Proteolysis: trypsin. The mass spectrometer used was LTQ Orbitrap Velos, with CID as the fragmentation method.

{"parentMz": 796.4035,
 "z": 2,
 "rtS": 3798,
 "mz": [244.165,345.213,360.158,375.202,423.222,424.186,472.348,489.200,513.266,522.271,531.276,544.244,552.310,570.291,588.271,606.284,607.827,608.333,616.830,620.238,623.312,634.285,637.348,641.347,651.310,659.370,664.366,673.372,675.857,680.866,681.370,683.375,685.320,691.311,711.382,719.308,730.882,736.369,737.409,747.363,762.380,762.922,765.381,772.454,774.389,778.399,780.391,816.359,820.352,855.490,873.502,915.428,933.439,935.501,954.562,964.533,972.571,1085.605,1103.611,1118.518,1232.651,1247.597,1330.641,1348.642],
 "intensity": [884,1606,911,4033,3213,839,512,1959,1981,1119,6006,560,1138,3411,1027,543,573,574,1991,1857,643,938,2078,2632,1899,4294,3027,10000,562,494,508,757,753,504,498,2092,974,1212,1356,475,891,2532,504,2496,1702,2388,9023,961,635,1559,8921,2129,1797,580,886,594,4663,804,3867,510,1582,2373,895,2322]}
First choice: MDIQ(deam)MVTLKGETPK (confidence 99%)
Monoisotopic mass: 1590.7997 Da; Precursor error: -4.6 ppm; Explained intensity: 60%; Order not fixed by the main ion series: G10-E11, P13-K14
Fragment ions: y2 = 244.17, y3 = 345.21, y5 = 531.28, y6 = 659.37, y7 = 772.45, y8 = 873.50, y9 = 972.57, y10 = 1103.61, y10²⁺ = 552.31, y11 = 1232.65, y11²⁺ = 616.83, y12²⁺ = 673.37, y13²⁺ = 730.88, b3 = 360.16, b4 = 489.20, b5 = 620.24, b6 = 719.31, b7 = 820.35, b8 = 933.44, b11 = 1247.60, b12 = 1348.64, y5-H2O = 513.27, y8-H2O = 855.49, y9-H2O = 954.56, y10-H2O = 1085.61, y11-H2O²⁺ = 607.83, y12-H2O²⁺ = 664.37, b8-H2O = 915.43, b12-H2O = 1330.64, a6 = 691.31, y11-H2O²⁺ 13C = 608.33